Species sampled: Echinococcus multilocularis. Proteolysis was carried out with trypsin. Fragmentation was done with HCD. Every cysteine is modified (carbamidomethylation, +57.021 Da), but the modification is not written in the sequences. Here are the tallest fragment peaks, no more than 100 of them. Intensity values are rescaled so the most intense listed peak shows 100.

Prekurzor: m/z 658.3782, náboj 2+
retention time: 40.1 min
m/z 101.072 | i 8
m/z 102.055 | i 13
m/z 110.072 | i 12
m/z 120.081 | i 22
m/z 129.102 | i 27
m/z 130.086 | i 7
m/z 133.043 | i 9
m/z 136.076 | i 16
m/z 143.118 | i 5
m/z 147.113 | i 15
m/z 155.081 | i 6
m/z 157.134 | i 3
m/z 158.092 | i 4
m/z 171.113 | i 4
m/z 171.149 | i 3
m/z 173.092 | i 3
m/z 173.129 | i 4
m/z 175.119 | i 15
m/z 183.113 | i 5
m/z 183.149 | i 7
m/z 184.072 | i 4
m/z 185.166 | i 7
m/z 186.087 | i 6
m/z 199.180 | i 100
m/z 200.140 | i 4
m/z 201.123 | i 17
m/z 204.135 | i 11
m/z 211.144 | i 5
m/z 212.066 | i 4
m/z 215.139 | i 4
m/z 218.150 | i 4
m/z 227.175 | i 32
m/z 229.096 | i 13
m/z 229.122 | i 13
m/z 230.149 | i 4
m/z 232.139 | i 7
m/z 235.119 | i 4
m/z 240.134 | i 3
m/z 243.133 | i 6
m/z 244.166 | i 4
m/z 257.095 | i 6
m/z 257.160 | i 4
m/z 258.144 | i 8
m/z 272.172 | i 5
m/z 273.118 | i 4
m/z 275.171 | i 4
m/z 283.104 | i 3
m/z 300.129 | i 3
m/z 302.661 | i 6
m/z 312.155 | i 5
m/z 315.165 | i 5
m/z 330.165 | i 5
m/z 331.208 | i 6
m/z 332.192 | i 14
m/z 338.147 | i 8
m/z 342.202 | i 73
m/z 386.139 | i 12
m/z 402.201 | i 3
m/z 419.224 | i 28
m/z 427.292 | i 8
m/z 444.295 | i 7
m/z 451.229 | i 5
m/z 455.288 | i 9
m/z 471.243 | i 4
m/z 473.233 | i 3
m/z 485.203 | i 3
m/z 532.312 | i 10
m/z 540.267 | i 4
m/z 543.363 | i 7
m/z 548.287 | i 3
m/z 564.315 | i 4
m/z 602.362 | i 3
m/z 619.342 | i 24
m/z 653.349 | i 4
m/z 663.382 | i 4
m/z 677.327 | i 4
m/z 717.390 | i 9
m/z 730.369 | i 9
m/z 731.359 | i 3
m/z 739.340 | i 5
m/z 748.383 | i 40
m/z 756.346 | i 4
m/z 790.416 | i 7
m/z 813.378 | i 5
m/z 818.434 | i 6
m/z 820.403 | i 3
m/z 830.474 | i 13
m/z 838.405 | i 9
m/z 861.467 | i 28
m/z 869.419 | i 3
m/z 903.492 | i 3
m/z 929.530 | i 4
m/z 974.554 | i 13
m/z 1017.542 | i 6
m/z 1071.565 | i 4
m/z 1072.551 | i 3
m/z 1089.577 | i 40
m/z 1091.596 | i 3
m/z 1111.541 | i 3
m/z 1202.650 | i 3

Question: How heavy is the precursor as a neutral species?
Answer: Taking the proton mass 1.00728 off the m/z and then multiplying by 2 gives 1314.742 Da.

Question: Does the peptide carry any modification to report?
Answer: No, there is none to report.

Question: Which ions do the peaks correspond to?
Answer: 147.113 -> y1, 275.171 -> y2, 332.192 -> y3, 419.224 -> y4, 532.312 -> y5, 619.342 -> y6, 748.383 -> y7, 861.467 -> y8, 974.554 -> y9, 1089.577 -> y10, 227.175 -> b2, 342.202 -> b3, 455.288 -> b4, 129.102 -> y1-H2O, 130.086 -> y1-NH3, 257.160 -> y2-H2O, 258.144 -> y2-NH3, 315.165 -> y3-NH3, 402.201 -> y4-NH3, 730.369 -> y7-H2O, 731.359 -> y7-NH3, 1071.565 -> y10-H2O, 1072.551 -> y10-NH3, 199.180 -> a2, 427.292 -> a4, 158.092 -> internal GQ-CO, 173.129 -> internal SL-CO, 183.113 -> internal SL-H2O, 186.087 -> internal GQ, 201.123 -> internal SL, 215.139 -> internal IE-CO, 243.133 -> internal IE, 273.118 -> internal SGQ, 312.155 -> internal IES-H2O, 330.165 -> internal IES, 471.243 -> internal DLIE, 101.072 -> imm Q, 102.055 -> imm E

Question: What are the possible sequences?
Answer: LIDLIESLSGQK
Match confidence: 0.99
Competing matches: nothing close

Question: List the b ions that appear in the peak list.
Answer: b2, b3 and b4.

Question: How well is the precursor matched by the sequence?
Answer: The error is +1.8 ppm, given a calculated m/z of 658.3770.

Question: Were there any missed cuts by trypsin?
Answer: The peptide contains none.

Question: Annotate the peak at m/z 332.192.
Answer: Assignment for m/z 332.192: y3, i.e. the last 3 residues (GQK), charge 1+.